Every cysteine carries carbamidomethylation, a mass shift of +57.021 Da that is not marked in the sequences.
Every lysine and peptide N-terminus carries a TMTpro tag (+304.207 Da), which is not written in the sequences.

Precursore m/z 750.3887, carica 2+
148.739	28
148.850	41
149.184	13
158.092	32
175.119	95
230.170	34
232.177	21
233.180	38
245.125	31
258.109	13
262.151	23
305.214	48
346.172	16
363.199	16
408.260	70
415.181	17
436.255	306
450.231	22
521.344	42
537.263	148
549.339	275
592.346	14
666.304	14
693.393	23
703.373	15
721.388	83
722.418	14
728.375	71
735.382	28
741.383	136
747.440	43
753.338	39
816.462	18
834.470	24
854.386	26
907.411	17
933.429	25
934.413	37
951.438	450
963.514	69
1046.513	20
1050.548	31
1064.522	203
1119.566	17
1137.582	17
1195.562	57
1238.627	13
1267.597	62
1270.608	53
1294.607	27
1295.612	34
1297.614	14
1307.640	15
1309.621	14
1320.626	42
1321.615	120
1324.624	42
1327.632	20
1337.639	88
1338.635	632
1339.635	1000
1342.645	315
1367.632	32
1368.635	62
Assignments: y1 at 175.119; y2 at 262.151; y3 at 363.199; y4 at 450.231; y5 at 537.263; y6 at 666.304; y7 at 753.338; y8 at 854.386; y9 at 951.438; y10 at 1064.522; b1 at 436.255; b2 at 549.339; b4 at 747.440; b5 at 834.470; b6 at 963.514; b7 at 1050.548; b8 at 1137.582; b9 at 1238.627; y1-17 at 158.092; y2-17 at 245.125; y3-17 at 346.172; y9-18 at 933.429; y9-17 at 934.413; y10-18 at 1046.513; b5-18 at 816.462; b8-18 at 1119.566; b10-18 at 1307.640; a1 at 408.260; a2 at 521.344; parent-18^2+ at 741.383; int. PTSE at 415.181; intact tag at 305.214
Match: MLPTSESSTSR
Conf.: 0.99
Molecular formula: C55[13C]7H107N15[15N]2O23S
Monoisotopic mass: 1498.7622 Da
Precursor mass error: +0.4 ppm
Intensity explained: 43%
Bond coverage: 10 of 10
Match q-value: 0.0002
Protein: [F-actin]-monooxygenase MICAL3 (Mical3, Q8CJ19)
Organism: Mus musculus
Measured neutral mass: 1498.763 Da
Stretches of unproven order: none

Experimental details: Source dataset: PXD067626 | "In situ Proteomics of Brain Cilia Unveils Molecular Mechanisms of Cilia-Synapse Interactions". Species sampled: Mus musculus. Sample conditions: extract: streptavidin-enriched biotinylated proteins; fraction: fraction 5. The sample was digested using trypsin. Precursors were fragmented using HCD.